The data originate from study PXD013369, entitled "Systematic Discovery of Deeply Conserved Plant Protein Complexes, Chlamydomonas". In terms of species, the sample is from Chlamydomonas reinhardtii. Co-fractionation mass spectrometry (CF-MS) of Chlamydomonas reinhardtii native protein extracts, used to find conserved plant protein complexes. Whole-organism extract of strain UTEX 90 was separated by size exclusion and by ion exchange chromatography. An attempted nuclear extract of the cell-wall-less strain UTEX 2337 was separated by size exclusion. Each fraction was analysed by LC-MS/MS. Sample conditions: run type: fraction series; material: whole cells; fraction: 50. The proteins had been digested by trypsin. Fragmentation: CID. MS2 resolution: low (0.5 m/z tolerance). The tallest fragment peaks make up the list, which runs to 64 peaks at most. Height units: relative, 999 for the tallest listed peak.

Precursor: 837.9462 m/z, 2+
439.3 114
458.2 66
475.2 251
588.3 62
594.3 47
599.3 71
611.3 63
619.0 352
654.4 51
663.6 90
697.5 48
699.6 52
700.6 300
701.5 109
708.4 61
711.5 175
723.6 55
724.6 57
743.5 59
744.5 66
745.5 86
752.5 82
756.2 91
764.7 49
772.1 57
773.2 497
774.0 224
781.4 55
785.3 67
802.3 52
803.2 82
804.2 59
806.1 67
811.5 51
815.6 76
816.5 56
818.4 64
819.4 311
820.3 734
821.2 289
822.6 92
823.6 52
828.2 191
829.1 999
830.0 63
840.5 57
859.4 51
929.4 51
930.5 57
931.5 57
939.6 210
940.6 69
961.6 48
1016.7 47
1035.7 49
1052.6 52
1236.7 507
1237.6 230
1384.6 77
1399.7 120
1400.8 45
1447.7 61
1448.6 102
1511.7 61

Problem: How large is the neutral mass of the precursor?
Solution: Computed: 1673.878 Da. Method: (m/z − 1.00728) × 2.

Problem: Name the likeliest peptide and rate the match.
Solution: QFYPSLVEGGSHLLK (secure, 99%)

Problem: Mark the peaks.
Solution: precursor-H2O++ (829.1) | y12 (1236.7) | y12++ (619.0) | y13++ (700.6) | y12 isotope (1237.6) | y9 (939.6) | y7 (711.5) | y13 (1399.7) | b3 (439.3) | y8-H2O (822.6) | y9 isotope (940.6) | b7-NH3 (818.4) | a6 (708.4) | b14-NH3 (1511.7) | y8 (840.5) | y8-H2O isotope (823.6) | y10 (1052.6) | y6 (654.4) | y10-NH3 (1035.7) | y13 isotope (1400.8)

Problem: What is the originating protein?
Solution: Uncharacterized protein (CHLRE_03g166050v5, A8IFC8), residues 417 to 431.

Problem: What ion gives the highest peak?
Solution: Assignment for m/z 829.1: precursor-H2O++, i.e. the whole peptide after loss of water.